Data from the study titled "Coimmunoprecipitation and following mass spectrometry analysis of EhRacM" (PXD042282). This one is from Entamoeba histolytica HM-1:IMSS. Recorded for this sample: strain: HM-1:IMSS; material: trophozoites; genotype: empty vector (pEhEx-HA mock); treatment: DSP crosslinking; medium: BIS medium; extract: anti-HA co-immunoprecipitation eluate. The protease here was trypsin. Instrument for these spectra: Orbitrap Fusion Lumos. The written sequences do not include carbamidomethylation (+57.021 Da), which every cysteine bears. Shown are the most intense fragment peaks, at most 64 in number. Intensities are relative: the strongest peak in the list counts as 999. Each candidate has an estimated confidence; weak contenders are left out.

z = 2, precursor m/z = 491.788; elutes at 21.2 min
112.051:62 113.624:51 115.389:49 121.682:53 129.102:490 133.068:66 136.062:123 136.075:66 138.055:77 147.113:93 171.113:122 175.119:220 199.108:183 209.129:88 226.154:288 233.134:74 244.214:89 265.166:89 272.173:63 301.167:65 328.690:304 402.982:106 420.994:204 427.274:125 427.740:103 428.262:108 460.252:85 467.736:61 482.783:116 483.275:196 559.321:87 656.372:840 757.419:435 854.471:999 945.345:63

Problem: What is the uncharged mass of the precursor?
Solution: Applying (m/z − 1.00728) × 2 yields 981.561 Da.

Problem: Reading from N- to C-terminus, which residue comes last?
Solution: Arginine [R].

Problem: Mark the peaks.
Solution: 175.119 = y1 | 460.252 = y4 | 559.321 = y5 | 656.372 = y6 | 328.690 = y6^2 | 757.419 = y7 | 854.471 = y8 | 427.740 = y8^2 | 226.154 = b2 | 209.129 = b2-NH3 | 482.783 = precursor-H2O^2 | 483.275 = precursor-NH3^2 | 171.113 = internal PT-CO | 199.108 = internal PT

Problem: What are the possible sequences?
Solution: KPTPVVGER
Match confidence: firm, 99%